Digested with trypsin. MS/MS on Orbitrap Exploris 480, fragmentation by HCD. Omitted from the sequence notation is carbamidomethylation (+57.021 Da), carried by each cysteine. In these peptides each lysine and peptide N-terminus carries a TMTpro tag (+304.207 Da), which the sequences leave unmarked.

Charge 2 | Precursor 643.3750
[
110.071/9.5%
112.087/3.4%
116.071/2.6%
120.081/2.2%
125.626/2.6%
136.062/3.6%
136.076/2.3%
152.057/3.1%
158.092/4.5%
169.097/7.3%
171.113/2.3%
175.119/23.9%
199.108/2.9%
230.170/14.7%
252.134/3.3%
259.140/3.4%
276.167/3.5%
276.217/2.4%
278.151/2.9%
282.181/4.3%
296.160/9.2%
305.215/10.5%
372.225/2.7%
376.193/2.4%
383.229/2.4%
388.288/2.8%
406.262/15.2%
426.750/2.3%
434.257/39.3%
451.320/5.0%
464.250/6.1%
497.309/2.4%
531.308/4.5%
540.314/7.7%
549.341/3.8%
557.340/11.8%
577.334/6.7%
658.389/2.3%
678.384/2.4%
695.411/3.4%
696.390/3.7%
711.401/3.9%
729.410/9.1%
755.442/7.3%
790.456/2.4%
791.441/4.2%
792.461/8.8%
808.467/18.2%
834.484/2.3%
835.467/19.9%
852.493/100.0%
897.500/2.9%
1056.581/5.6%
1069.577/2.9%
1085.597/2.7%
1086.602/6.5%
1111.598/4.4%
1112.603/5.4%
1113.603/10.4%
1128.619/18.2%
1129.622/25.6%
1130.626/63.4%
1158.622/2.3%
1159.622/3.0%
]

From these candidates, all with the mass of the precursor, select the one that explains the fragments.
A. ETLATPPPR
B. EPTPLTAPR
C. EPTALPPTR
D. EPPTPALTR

Answer: D
The number of matched b and y ions is 4 for A, 8 for B, 7 for C and 11 for D.

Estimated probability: 99%
Matched peaks:
  112.087 imm R-NH3
  158.092 y1-NH3
  169.097 PA internal
  171.113 PT-CO internal
  175.119 y1
  199.108 PT internal
  259.140 y2-NH3
  276.167 y2
  278.151 PPT-H2O internal
  282.181 PAL internal
  296.160 PPT internal
  305.215 whole tag
  372.225 y3-NH3
  383.229 TPAL internal
  406.262 a1
  426.750 y8++
  434.257 b1
  464.250 PPTPA internal
  531.308 b2
  540.314 y5-NH3
  557.340 y5
  577.334 PPTPAL internal
  658.389 y6
  711.401 b4-H2O
  729.410 b4
  755.442 y7
  834.484 y8-H2O
  835.467 y8-NH3
  852.493 y8
  897.500 b6